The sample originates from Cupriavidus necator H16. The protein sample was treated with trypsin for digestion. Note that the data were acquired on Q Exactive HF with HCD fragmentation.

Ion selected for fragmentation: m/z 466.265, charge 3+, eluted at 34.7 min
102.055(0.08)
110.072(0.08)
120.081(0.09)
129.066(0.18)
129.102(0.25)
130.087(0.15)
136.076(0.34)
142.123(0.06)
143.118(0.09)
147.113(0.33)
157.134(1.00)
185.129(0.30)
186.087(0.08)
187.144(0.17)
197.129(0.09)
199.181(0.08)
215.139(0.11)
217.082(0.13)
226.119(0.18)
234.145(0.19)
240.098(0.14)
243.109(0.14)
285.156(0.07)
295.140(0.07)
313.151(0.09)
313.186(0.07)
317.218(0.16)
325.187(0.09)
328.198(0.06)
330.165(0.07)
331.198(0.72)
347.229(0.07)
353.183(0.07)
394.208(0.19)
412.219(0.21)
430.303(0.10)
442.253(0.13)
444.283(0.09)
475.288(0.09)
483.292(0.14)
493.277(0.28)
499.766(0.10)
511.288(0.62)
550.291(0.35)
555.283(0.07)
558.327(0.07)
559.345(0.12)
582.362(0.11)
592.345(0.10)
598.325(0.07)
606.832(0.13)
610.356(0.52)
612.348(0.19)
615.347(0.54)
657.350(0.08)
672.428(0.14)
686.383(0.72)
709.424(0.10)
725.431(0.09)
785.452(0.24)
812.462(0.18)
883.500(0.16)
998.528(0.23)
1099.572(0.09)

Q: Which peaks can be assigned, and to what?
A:
  147.113 y1 +K
  475.288 y4 +NTL
  612.348 y5 +H
  725.431 y6 +L
  812.462 y7 +S
  883.500 y8 +A
  442.253 y8^2
  998.528 y9 +D
  499.766 y9^2
  1099.572 y10 +T
  550.291 y10^2
  606.832 y11^2 +L
  185.129 b2 +AL
  129.102 y1-H2O
  130.087 y1-NH3
  598.325 y11-NH3^2
  157.134 a2
  330.165 internal LTD
  110.072 immonium H

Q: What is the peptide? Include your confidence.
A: ALLTDASLHNTLK
Confidence: 0.99
Probably mixed in: VPAGSVVVAGNLPSK (3+, m/z 465.61): b2 197.129, y2 234.145, b4 325.187, y3 331.198, b5 412.219, y4 444.283, b6 511.288, y5 558.327, b7 610.356, y6 615.347, y7 686.383, b8 709.424, y8 785.452